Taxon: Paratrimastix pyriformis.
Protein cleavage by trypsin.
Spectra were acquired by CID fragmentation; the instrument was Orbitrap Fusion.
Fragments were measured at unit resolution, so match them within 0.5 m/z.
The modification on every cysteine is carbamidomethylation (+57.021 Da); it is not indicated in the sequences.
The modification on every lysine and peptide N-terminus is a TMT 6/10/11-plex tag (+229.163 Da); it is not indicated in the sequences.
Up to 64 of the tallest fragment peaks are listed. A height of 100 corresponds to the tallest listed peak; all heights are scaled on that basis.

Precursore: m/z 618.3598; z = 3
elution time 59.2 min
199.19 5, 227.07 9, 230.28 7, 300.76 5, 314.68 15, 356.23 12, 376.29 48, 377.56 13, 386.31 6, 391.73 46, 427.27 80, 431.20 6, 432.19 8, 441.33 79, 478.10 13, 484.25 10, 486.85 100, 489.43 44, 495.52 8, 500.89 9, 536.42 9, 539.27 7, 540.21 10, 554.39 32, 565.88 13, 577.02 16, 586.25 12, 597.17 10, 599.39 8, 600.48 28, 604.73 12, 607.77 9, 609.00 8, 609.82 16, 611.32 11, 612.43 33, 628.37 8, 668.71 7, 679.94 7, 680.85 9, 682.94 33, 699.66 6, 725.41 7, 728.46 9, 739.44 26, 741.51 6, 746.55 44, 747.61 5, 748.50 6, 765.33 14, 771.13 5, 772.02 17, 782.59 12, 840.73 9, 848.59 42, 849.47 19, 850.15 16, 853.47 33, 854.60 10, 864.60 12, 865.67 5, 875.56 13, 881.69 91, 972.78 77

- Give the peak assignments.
  376.29 y_1 +K
489.43 y_2 +L
746.55 y_4 +EQ
875.56 y_5 +E
486.85 y_6++ +P
536.42 y_7++ +V
386.31 b_1 +R
628.37 b_3 +QN
314.68 b_3++
725.41 b_4 +P
782.59 b_5 +G
391.73 b_5++
881.69 b_6 +V
441.33 b_6++
554.39 b_8++ +PE
682.94 b_10++ +EQ
739.44 b_11++ +L
864.60 b_6-NH3
600.48 a_3 or y_3-NH3
612.43 precursor-H2O+++
747.61 y_4 isotope
865.67 b_6-NH3 isotope

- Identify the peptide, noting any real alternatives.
  RQNPGVPEEQLK, 99%

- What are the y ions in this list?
  y1, y2, y4, y5, y6 and y7.

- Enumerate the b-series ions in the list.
  b1, b3, b4, b5, b6, b8, b10 and b11.

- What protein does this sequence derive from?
  Serine hydroxymethyltransferase (PAPYR_5925, A0ABQ8UKY6), residues 159 to 170.

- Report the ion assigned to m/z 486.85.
  The signal at m/z 486.85 corresponds to y_6++, namely the last 6 residues (PEEQLK), charge 2+.